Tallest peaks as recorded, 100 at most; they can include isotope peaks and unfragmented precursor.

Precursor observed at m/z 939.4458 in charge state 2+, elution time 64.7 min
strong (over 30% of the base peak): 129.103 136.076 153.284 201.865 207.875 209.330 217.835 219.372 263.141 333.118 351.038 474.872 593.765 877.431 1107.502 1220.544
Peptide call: ASEIAWLDDAHAEFFR (possible, 60%) / none of these (possible, 40%)
Neutral mass: 1876.877 Da
Ions assigned: 877.431 = y7 | 1107.502 = y9 | 1220.544 = y10

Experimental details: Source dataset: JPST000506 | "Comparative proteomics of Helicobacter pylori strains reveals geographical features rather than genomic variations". Recorded for this sample: organism: Helicobacter pylori. enzyme=trypsin.